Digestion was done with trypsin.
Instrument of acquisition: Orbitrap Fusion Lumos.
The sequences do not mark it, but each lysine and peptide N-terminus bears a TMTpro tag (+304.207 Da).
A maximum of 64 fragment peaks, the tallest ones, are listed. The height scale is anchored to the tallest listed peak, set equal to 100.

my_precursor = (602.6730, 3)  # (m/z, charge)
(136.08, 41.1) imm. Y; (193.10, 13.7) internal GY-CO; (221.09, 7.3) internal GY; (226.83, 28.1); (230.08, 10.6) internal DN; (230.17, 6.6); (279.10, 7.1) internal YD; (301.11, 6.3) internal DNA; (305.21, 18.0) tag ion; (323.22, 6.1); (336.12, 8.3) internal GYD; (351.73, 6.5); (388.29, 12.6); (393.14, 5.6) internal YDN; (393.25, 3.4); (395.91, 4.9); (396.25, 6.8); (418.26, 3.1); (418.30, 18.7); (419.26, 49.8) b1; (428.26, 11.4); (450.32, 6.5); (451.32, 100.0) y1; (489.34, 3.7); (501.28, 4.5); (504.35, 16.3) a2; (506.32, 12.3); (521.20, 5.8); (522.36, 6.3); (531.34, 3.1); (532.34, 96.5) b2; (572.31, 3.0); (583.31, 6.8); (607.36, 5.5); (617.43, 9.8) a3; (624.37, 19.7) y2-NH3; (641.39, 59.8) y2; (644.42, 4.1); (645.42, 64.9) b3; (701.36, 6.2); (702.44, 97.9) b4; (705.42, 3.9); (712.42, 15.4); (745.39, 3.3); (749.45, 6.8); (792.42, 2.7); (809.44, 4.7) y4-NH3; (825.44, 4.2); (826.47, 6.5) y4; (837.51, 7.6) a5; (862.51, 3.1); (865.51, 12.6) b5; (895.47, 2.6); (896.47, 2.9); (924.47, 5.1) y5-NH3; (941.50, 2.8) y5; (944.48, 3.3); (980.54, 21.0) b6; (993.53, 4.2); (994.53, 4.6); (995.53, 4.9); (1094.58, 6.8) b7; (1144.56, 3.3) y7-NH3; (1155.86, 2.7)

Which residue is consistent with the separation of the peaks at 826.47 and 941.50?
A difference of 115.03 is observed; it matches aspartate (D), residue mass 115.03.

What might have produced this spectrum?
NLLGYDNAW[Trp->Kynurenin]K [0.90]

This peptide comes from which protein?
LysM domain-containing protein (Bd0063, Q6MRL4), residues 278 to 287.

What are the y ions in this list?
y1, y2, y4 and y5.

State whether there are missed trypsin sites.
No site was missed.

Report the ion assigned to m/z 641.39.
Peak at m/z 641.39, assigned y2: the last 2 residues (WK), charge 1+.